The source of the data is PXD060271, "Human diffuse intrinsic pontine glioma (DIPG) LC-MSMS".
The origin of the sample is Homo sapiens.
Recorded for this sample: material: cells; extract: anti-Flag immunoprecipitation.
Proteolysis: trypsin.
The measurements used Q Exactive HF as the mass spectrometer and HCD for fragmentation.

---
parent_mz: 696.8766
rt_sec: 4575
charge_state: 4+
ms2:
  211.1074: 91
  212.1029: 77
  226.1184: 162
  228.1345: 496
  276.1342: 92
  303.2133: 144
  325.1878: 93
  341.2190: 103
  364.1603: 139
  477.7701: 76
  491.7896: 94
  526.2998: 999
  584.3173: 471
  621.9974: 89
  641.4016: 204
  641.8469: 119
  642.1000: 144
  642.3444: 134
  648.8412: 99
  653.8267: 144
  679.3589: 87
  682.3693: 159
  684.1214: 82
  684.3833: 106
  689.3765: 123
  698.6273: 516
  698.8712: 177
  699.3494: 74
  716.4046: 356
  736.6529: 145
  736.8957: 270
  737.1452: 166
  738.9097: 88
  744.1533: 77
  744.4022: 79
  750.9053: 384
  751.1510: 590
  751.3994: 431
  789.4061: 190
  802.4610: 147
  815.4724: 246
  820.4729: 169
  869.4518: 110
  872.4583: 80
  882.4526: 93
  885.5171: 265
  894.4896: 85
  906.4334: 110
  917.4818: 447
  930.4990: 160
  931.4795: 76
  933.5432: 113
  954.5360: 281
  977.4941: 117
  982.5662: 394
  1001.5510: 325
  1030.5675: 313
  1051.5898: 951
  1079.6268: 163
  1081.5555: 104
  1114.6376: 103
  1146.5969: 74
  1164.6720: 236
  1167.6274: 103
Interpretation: GLPQVKPETASVC[Propionamide]STTLWVGQLDKR, speculative
Observed mass: 2783.477 Da
Labelled peaks:
303.2133 y2
716.4046 y6
789.4061 y13^2
815.4724 y7
882.4526 y15^2
1001.5510 y8
1081.5555 y19^2
1114.6376 y9